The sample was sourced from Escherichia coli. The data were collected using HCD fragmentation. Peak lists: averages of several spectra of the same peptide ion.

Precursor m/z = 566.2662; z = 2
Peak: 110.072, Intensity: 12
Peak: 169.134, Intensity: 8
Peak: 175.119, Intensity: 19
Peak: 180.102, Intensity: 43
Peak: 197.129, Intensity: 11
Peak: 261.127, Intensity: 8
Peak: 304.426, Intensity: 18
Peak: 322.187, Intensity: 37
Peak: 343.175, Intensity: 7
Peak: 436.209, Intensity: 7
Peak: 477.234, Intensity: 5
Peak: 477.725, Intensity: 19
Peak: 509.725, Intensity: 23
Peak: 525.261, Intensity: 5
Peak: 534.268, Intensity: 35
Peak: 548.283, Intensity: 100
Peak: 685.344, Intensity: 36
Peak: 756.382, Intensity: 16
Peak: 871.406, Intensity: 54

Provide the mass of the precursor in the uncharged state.
First m/z − 1.00728, then × 2: 1130.518 Da.

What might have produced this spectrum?
1) LM[Oxidation]N[Deamidated]AHPEFR, 99%

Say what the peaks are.
548.283 -> y_4 | 871.406 -> y_7 | 322.187 -> y_2 | 685.344 -> y_5 | 534.268 -> precursor-CH4SO²⁺ | 509.725 -> y_8²⁺ | 175.119 -> y_1 | 477.725 -> y_8-CH4SO²⁺ | 756.382 -> y_6 | 110.072 -> imm(H) | 197.129 -> b_2-CH4SO | 261.127 -> b_2 | 436.209 -> y_7²⁺ | 343.175 -> y_5²⁺